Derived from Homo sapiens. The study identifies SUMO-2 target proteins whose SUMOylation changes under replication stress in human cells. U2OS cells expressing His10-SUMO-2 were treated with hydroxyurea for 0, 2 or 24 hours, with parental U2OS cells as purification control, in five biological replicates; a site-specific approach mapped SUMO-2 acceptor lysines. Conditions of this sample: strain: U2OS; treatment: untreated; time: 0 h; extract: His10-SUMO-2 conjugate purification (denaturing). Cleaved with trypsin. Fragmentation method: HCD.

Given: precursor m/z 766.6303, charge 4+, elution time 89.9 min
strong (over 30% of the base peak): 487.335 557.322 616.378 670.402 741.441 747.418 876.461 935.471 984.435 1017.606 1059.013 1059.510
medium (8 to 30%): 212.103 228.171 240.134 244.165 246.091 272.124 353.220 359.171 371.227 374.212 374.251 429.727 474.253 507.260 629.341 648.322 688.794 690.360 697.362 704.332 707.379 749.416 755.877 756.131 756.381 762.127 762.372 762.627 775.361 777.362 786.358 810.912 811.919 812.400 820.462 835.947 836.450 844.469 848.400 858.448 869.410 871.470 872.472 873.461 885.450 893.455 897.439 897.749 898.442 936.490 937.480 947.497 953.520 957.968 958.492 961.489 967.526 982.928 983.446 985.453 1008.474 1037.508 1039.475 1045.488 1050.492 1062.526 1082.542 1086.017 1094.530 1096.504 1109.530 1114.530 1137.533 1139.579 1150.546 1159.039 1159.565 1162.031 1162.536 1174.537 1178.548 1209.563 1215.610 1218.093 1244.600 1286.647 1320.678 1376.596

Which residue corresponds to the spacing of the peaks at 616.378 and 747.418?
The match is methionine (M): gap 131.040, residue mass 131.040.

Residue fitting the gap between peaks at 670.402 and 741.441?
The peaks are 71.039 apart, matching alanine (A) with residue mass 71.037.

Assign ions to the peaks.
y3+ +RAK (374.25); y4+ +L (487.34); y5+ +E (616.38); y6+ +M (747.42); y6++ (374.21); y7+ +E (876.46); y8+ +A (947.50); y8++ (474.25); y9+ +D (1062.53); y17+++ (704.33); y19++ +PD (1162.03); b4+ (557.32); b5+ +L (670.40); b6+ +A (741.44); b6++ (371.23); b8+ +PD (953.52); b10+ +FD (1215.61); b13++ +RWL (835.95); b14++ +D (893.46); b15++ +E (957.97); b17++ +SD (1059.01); b18++ +A (1094.53); b19++ +E (1159.04); y7-H2O+ (858.45); y7-H2O++ (429.73); y9-NH3+ (1045.49); y12-NH3+ (1376.60); y12-NH3++ (688.79); b8-NH3+ (936.49); b17-NH3++ (1050.49); b18-NH3++ (1086.02); b19-NH3++ (1150.55); precursor-H2O++++ (762.13); precursor-NH3++++ (762.37); precursor-NH3++++ 13C (762.63); b13++ 13C (836.45); b17++ 13C (1059.51); y19++ 13C (1162.54)

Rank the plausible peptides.
1. [+43.0058]-RPLFLAPDFDRWLDESDAEMELRAK: 99%

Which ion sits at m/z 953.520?
m/z 953.520 = b8+; the first 8 residues (RPLFLAPD), charge 1+.

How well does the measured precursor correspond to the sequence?
The error is 0.0 ppm relative to the theoretical m/z of 766.6303.